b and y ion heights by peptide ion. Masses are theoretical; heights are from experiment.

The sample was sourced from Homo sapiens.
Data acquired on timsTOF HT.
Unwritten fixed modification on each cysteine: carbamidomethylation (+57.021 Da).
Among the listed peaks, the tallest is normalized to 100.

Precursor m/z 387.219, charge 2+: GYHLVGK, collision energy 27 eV
204.134 = 23 y2
303.203 = 29 y3
358.151 = 100 b3
416.287 = 57 y4
471.235 = 43 b4
553.346 = 48 y5
570.303 = 14 b5
627.325 = 21 b6
716.409 = 17 y6

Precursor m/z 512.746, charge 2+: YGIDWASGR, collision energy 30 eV
319.172 = 22 y3
334.176 = 13 b3
390.210 = 53 y4
449.203 = 10 b4
576.289 = 65 y5
691.316 = 100 y6
804.400 = 46 y7
861.421 = 21 y8

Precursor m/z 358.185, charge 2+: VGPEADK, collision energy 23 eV
254.150 = 1 b3
262.140 = 5 y2
333.177 = 18 y3
383.193 = 1 b4
462.219 = 19 y4
559.272 = 29 y5
569.257 = 1 b6
616.294 = 100 y6